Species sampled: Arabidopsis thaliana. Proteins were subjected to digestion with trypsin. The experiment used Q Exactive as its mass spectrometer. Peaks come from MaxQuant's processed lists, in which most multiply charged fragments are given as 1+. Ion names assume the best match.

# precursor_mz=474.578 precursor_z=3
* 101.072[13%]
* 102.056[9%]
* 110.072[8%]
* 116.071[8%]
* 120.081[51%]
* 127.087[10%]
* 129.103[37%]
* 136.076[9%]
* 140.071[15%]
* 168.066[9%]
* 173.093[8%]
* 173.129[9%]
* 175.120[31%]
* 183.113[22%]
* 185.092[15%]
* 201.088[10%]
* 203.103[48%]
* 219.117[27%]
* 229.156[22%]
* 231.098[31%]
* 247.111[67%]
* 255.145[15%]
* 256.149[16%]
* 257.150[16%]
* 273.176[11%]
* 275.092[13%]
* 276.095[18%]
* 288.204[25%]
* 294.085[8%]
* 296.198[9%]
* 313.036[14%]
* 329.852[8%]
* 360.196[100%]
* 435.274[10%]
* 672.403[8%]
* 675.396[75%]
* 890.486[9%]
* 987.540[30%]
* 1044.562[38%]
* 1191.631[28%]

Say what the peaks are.
175.120 y1 +R; 675.396 y6; 890.486 y8 +SQ; 987.540 y9 +P; 1044.562 y10 +G; 1191.631 y11 +F; 231.098 b2 +TE; 203.103 a2; 101.072 Imm-Q; 102.056 Imm-E; 120.081 Imm-F

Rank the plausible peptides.
TEFGPSQPFKGAR, 99%

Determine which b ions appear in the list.
b2.

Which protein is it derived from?
Adenosylhomocysteinase 1 (SAHH1, O23255), residues 44 to 56 (not unique: other genes encoding it, 1).